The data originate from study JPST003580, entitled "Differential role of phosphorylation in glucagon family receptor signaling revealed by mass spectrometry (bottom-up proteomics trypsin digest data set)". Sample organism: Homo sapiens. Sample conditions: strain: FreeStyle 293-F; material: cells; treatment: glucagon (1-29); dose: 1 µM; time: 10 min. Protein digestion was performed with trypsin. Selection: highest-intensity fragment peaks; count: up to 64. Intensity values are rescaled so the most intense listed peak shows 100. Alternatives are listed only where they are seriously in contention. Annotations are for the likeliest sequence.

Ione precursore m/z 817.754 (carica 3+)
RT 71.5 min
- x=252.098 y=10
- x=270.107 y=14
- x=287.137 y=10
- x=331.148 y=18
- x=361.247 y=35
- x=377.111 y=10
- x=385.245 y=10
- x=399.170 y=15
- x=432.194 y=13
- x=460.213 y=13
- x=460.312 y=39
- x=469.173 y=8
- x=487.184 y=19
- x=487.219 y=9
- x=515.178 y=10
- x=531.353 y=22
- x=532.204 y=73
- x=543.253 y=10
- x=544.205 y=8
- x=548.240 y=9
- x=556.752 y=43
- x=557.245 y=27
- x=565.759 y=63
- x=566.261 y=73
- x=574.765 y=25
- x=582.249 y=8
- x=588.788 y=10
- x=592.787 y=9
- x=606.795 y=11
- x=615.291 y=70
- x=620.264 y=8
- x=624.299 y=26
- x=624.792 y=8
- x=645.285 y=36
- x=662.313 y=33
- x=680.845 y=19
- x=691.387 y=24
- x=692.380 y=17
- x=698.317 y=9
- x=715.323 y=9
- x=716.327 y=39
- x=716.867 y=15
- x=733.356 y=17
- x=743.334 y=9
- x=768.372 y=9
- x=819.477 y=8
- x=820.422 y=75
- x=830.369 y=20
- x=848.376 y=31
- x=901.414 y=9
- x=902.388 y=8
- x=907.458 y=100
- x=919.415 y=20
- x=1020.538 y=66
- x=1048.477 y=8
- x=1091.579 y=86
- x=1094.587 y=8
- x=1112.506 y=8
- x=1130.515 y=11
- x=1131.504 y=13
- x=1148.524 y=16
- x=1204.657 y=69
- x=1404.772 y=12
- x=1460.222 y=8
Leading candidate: no peptide assigned